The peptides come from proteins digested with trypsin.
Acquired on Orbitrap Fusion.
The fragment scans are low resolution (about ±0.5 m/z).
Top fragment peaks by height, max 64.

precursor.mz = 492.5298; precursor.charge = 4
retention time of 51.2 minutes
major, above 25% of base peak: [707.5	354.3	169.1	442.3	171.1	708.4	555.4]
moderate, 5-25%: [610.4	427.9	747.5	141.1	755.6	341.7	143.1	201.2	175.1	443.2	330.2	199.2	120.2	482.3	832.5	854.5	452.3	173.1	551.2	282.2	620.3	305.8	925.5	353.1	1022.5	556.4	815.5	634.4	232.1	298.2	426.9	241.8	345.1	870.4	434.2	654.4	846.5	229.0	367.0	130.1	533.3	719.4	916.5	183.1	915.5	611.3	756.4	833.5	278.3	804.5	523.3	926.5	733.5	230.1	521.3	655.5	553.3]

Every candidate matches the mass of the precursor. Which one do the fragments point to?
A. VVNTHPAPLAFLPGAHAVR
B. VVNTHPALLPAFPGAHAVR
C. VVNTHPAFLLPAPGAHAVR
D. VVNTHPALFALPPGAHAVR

The answer is B, VVNTHPALLPAFPGAHAVR.

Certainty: very high
Peaks accounted for: 120.2 = Imm-F; 171.1 = a2; 173.1 = y3++; 175.1 = y1; 199.2 = b2; 241.8 = y4++; 305.8 = y6++; 341.7 = y10+++; 354.3 = y7++; 427.9 = y8++; 482.3 = y4; 523.3 = a5; 533.3 = b5-H2O; 551.2 = b5; 553.3 = y5; 610.4 = y6; 611.3 = y6 M+1; 707.5 = y7; 708.4 = y7 M+1; 719.4 = b7; 804.5 = a8; 815.5 = b8-NH3; 832.5 = b8; 833.5 = b8 M+1; 854.5 = y8; 925.5 = y9; 926.5 = y9 M+1; 1022.5 = y10